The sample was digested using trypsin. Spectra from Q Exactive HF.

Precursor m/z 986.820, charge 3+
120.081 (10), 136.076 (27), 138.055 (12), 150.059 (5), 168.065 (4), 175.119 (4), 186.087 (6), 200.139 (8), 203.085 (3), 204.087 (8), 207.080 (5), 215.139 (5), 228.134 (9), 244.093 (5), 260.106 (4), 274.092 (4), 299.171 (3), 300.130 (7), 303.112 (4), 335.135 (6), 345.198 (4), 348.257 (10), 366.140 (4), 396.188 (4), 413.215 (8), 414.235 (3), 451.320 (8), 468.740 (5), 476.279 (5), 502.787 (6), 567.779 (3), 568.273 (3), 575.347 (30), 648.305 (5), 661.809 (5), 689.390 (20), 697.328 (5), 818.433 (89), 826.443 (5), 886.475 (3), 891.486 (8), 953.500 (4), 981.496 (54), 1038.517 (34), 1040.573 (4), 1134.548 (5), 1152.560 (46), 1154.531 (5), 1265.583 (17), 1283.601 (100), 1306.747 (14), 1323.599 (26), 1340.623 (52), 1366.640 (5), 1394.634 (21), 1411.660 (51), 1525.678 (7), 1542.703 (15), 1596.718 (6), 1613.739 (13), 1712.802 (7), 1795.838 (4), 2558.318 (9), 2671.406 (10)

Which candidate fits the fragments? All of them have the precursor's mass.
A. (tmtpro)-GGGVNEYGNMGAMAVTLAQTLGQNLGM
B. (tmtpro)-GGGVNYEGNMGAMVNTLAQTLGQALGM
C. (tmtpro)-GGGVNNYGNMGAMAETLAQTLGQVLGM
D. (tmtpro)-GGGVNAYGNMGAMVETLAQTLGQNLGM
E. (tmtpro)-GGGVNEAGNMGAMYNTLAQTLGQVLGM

The peptide is (tmtpro)-GGGVNEYGNMGAMAVTLAQTLGQNLGM (A). b and y ions with a match: 15 for A, 12 for B, 6 for C, 6 for D and 7 for E.

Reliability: high
Labelled peaks: 136.076 imm. Y; 150.059 y1; 186.087 internal GQ; 200.139 internal NL-CO; 203.085 internal AM; 207.080 y2; 215.139 internal TL; 228.134 internal NL; 244.093 internal NE; 260.106 internal MGA; 299.171 internal LGQ; 300.130 internal GQN; 303.112 internal GNM; 335.135 internal YGN; 413.215 internal LGQN; 414.235 internal TLAQ; 476.279 b3; 575.347 b4; 689.390 b5; 818.433 b6; 953.500 a7; 981.496 b7; 1038.517 b8; 1134.548 b9-H2O; 1152.560 b9; 1265.583 b10-H2O; 1283.601 b10; 1323.599 b11-NH3; 1340.623 b11; 1394.634 b12-NH3; 1411.660 b12; 1525.678 b13-NH3; 1542.703 b13; 1596.718 b14-NH3; 1613.739 b14; 1712.802 b15; 1795.838 b16-H2O